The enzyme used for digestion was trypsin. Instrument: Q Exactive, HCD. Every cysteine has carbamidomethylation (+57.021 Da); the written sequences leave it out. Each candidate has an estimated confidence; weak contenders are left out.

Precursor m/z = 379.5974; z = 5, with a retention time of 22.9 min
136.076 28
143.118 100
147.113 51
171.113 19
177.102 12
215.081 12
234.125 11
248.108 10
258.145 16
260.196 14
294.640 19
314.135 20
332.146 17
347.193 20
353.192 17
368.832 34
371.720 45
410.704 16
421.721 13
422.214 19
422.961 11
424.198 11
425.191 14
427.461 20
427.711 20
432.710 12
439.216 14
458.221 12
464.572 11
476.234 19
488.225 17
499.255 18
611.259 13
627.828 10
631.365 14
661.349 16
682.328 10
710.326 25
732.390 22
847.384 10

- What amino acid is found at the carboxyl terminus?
  K = lysine.

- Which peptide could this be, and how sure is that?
  - AVQGFHTGVHQAGKEAEK: 99%

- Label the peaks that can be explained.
  a2 at 143.118, y1 at 147.113, b2 at 171.113, y2-H2O at 258.145, y3 at 347.193, y8-H2O^2+ at 421.721, y8-NH3^2+ at 422.214, y4-H2O at 458.221, y13^3+ at 464.572, y4 at 476.234, y9^2+ at 499.255, y12^2+ at 627.828, y6 at 661.349, y7 at 732.390

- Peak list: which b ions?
  b2.

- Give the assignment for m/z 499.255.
  The peak at m/z 499.255 comes from y9^2+, that is, the last 9 residues (HQAGKEAEK), charge 2+.

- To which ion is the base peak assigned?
  m/z 143.118, ion a2, the first 2 residues (AV), charge 1+, minus CO.

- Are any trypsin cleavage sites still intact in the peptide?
  The number of missed sites is 1: after K14.